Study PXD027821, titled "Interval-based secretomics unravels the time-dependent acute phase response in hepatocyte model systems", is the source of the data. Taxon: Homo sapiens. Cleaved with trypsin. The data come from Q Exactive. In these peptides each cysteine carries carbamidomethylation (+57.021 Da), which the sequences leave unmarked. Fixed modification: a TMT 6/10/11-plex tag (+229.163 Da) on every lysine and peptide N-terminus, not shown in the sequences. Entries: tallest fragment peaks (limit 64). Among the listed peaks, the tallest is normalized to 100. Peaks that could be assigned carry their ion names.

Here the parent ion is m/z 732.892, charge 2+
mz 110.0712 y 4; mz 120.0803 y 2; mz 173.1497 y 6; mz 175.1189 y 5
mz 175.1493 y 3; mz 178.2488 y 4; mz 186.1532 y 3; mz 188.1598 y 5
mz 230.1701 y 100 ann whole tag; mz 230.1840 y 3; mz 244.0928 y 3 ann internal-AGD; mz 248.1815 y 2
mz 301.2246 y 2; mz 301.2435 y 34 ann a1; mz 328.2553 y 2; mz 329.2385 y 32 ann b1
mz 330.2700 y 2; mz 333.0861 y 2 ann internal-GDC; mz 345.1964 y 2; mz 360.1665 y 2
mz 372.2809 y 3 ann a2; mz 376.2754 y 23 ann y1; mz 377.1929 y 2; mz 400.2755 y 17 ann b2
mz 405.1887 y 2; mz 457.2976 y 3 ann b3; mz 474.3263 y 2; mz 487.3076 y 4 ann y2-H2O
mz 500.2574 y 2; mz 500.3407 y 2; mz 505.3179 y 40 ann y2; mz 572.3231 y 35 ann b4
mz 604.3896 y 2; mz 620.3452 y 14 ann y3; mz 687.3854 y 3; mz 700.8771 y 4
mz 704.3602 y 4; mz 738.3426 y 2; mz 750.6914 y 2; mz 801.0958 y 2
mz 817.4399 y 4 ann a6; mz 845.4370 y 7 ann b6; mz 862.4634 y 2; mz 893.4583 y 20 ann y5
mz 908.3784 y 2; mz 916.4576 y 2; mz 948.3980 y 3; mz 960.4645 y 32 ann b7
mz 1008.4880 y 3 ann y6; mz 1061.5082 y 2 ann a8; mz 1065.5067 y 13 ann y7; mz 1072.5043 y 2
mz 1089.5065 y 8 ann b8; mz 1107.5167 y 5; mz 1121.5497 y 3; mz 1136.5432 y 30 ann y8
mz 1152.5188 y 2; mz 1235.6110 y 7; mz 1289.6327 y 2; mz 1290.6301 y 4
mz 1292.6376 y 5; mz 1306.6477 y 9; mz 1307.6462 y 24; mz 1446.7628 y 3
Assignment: VAGDCLDEK
Est. probability: 0.99
Next best: none found
Modified residues: only the fixed ones; Backbone bonds with an ion: 7 of 8; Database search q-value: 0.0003; Protein: Leucine-rich repeat-containing protein 59 (LRRC59, Q96AG4); Protein positions: 127-135; Residues whose order the peaks leave open: C5-L6